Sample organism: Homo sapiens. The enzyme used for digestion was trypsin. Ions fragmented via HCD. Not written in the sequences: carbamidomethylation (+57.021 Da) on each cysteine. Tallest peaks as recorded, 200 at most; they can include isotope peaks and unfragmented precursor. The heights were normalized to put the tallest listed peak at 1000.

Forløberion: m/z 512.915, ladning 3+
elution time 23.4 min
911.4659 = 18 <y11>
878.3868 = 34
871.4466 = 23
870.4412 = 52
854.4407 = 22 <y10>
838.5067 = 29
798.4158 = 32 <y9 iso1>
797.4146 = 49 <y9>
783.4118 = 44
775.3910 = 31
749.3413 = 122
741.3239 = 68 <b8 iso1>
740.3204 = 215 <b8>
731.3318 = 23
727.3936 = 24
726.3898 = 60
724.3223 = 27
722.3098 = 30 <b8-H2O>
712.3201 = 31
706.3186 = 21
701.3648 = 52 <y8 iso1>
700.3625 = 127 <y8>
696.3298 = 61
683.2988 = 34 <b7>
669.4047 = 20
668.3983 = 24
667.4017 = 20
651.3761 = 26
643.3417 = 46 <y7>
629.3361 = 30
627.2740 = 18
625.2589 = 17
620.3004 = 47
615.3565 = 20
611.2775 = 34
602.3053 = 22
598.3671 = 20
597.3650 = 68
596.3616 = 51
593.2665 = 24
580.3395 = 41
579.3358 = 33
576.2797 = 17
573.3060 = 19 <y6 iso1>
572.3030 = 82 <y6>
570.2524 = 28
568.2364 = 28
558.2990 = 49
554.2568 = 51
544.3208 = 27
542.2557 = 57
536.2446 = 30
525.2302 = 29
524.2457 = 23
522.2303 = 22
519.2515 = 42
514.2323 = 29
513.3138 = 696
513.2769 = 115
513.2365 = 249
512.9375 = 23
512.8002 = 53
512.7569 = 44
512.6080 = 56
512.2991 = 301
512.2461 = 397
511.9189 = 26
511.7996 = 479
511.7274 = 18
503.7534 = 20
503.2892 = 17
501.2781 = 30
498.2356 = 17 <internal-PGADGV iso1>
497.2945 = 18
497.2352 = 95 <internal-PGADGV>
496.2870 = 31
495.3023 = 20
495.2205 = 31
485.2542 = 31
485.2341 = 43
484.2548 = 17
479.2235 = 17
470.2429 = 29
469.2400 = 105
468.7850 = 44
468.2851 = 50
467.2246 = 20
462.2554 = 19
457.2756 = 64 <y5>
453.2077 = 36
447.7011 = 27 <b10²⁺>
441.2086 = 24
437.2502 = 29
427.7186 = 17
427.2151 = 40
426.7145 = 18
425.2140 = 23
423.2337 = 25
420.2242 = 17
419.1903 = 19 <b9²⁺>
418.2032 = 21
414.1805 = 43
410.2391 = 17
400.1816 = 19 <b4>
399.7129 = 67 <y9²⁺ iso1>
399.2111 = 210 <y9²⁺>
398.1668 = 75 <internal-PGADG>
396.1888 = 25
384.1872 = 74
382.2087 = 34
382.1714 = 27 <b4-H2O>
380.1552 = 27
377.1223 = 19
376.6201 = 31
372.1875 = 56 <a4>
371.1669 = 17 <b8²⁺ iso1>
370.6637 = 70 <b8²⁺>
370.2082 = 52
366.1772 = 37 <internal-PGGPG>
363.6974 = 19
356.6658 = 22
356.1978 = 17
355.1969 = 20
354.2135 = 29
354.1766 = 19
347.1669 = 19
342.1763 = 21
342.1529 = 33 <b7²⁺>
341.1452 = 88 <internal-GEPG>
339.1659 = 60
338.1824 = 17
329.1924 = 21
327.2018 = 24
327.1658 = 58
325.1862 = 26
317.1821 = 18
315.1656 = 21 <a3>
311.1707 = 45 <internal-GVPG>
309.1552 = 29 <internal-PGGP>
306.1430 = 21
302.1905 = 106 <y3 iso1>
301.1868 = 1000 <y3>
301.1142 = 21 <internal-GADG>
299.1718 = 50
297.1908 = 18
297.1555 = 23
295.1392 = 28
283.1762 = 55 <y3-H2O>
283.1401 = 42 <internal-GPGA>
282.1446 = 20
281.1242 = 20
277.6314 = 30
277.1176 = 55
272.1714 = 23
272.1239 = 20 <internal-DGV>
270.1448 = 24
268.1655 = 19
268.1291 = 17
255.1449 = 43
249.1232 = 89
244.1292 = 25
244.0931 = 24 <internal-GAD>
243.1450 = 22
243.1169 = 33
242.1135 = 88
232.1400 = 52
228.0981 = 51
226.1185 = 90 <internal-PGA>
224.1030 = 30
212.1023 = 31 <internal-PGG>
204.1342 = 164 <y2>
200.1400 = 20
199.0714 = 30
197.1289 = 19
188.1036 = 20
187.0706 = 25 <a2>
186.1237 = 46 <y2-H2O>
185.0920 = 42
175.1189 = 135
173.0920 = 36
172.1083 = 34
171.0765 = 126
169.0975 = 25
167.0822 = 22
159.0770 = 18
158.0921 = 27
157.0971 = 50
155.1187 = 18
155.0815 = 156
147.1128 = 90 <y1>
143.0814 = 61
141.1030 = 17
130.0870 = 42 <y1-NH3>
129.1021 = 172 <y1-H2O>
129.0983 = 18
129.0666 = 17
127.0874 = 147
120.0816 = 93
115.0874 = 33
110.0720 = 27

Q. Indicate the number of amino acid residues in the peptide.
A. Length: 17 residues.

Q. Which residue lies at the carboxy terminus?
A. Lysine [K].

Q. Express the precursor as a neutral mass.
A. Taking the proton mass 1.00728 off the m/z and then multiplying by 3 gives 1535.723 Da.

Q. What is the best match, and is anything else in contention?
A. [Acetyl]-GDKGEPGGPGADGVPGK - almost certain

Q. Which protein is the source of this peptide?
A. Collagen alpha-1(III) chain (COL3A1, P02461), residues 741 to 757.

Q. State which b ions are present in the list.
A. b4, b7, b8, b9 and b10.

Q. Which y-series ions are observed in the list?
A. y1, y2, y3, y5, y6, y7, y8, y9, y10 and y11.